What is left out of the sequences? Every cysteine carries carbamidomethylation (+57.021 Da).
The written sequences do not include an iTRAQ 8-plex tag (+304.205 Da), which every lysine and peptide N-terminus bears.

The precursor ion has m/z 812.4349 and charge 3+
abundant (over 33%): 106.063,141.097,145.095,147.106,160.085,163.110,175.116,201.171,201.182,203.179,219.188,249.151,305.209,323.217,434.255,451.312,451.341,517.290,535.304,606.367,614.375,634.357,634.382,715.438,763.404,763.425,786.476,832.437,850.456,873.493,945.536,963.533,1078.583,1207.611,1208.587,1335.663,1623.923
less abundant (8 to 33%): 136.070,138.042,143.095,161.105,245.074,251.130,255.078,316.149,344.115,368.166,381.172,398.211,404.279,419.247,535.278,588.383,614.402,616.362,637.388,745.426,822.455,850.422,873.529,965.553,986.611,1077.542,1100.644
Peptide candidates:
#1 ETVESIDEQNLSATYK (prob. 99%)
Modifications: only the fixed ones; Mass error: +5.7 ppm; Share of listed intensity explained: 43%; Cleavages seen: 13 of 15; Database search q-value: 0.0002; Taxon: Arachis hypogaea; Neutral mass: 2434.283 Da
Peaks accounted for: int VES = 316.149; b1 = 434.255; y1 = 451.312; b2-H2O = 517.290; b2 = 535.304; a3 = 606.367; y2 = 614.375; b3-H2O = 616.362; b3 = 634.382; y3 = 715.438; b4 = 763.404; y4 = 786.476; a5 = 822.455; b5-H2O = 832.437; b5 = 850.456; y5 = 873.493; b6-H2O = 945.536; b6 = 963.533; y7 = 1100.644; b8 = 1207.611; b9 = 1335.663

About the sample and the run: The sample was taken from Arachis hypogaea. Digest: trypsin. For these measurements the instrument was TripleTOF 5600.